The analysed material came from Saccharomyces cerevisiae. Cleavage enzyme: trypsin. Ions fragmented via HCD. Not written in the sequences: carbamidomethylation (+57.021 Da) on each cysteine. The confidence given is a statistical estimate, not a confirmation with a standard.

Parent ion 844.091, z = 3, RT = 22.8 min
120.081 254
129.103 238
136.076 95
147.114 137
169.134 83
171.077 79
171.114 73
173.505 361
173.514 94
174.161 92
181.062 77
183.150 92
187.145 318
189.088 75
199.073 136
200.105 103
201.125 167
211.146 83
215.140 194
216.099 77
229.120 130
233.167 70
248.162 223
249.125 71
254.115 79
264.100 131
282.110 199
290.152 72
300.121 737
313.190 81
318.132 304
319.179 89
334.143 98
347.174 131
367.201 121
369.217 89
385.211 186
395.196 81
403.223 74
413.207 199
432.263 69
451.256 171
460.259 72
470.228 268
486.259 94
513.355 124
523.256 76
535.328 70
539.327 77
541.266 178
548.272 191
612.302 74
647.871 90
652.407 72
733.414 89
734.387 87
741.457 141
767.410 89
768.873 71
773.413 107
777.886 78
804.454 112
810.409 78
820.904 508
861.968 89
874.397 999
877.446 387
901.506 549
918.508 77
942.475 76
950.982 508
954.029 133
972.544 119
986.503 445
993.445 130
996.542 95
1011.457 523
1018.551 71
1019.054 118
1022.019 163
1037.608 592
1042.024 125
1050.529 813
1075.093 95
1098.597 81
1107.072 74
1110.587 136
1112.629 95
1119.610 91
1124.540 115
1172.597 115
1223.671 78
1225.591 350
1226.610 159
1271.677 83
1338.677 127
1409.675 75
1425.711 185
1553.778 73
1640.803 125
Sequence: ESTIGAAFLSQSITIHPNDGNETK
Reliability: 0.99
PTMs: none
Chemical formula: C108H172N30O40
Cleavages seen: 17 of 23
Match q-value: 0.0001
Protein match: GTP-binding protein YPT52 (YPT52, P36018)
Organism: Saccharomyces cerevisiae
Measured neutral mass: 2529.251 Da
Assignments: 147.114 = y1, 248.162 = y2, 548.272 = y5, 874.397 = y8, 1011.457 = y9, 1124.540 = y10, 1225.591 = y11, 1338.677 = y12, 1425.711 = y13, 1553.778 = y14, 1640.803 = y15, 820.904 = y15^2+, 877.446 = y16^2+, 950.982 = y17^2+, 986.503 = y18^2+, 1022.019 = y19^2+, 1050.529 = y20^2+, 1107.072 = y21^2+, 318.132 = b3, 129.103 = y1-18, 993.445 = y9-18, 768.873 = y14-17^2+, 942.475 = y17-17^2+, 1042.024 = y20-17^2+, 199.073 = b2-18, 300.121 = b3-18, 413.207 = b4-18, 470.228 = b5-18, 541.266 = b6-18, 612.302 = b7-18, 189.088 = a2, 171.114 = internal-IG, 187.145 = internal-TI-28, 200.105 = internal-GAA, 201.125 = internal-LS, 215.140 = internal-TI, 216.099 = internal-SQ, 290.152 = internal-AAF, 313.190 = internal-IGAA, 347.174 = internal-GAAF, 120.081 = imm. F